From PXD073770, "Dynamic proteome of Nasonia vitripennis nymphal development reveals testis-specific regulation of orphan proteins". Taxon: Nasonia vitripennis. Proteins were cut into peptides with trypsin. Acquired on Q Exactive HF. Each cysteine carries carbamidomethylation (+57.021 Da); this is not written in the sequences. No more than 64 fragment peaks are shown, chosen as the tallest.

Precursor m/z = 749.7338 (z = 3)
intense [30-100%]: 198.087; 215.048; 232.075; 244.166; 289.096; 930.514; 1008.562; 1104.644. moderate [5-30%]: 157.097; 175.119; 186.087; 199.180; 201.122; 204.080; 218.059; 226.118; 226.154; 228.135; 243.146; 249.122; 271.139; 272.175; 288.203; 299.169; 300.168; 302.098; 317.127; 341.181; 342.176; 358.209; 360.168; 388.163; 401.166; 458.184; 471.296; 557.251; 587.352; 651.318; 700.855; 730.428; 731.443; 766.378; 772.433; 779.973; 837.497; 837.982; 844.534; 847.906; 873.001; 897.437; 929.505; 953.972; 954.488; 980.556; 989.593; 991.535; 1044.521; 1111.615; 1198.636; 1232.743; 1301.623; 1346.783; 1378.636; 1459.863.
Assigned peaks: 244.166 y(2) +PK, 358.209 y(3) +N, 471.296 y(4) +L, 731.443 y(6) +FI, 844.534 y(7) +L, 1104.644 y(9) +PY, 1232.743 y(10) +K, 1346.783 y(11) +N, 1459.863 y(12) +I, 730.428 y(12)++, 779.973 y(13)++ +V, 873.001 y(15)++ +AD, 930.514 y(16)++ +D, 1008.562 y(18)++ +GV, 232.075 b(2) +AC, 289.096 b(3) +G, 388.163 b(4) +V, 226.154 y(2)-H2O, 341.181 y(3)-NH3, 204.080 a(2), 360.168 a(4), 157.097 internal GV, 218.059 internal CG, 228.135 internal IN, 243.146 internal NK, 302.098 internal DAD, 317.127 internal CGV, 401.166 internal VDAD
Hits:
* ACGVDADVINKPYLFILNPK | confident
PTMs: only the fixed ones
Molecular formula: C103H163N25O29S
Precursor mass error: +1.2 ppm
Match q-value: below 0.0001
Taxon: Nasonia vitripennis
Neutral mass: 2246.180 Da